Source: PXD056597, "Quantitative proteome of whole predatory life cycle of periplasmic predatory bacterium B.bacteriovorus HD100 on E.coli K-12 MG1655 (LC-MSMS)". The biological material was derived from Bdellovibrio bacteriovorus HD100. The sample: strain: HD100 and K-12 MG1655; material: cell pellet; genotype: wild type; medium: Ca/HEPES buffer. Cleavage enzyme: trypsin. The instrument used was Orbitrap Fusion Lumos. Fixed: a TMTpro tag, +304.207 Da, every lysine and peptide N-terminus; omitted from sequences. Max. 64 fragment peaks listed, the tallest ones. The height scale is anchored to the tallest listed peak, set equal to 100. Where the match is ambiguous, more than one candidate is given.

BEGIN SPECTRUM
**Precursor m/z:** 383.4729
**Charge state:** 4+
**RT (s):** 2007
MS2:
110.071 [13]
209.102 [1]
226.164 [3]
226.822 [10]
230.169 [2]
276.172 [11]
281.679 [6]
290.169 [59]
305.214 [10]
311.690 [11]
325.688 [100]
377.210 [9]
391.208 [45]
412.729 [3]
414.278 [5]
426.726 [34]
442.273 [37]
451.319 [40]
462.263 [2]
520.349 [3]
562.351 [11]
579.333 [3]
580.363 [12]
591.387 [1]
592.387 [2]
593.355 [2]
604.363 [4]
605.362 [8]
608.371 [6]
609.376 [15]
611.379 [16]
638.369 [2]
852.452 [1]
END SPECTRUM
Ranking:
  HHAMAVEK: 99%
Calculated mass: 1529.8634 Da
Precursor mass error: -0.6 ppm
Matched intensity: 78%
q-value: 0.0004
Source protein: Shikimate synthase (aroK, Q6MHP6)
Residues: 156-163
Precursor neutral mass: 1529.862 Da
Peak assignments:
| m/z | ion |
|---|---|
| 451.319 | y1 |
| 226.164 | y1++ |
| 580.363 | y2 |
| 442.273 | b1 |
| 579.333 | b2 |
| 290.169 | b2++ |
| 325.688 | b3++ |
| 391.208 | b4++ |
| 852.452 | b5 |
| 426.726 | b5++ |
| 562.351 | y2-H2O |
| 281.679 | y2-H2O++ |
| 414.278 | a1 |
| 209.102 | internal HA |
| 110.071 | imm(H) |
| 305.214 | cleaved tag |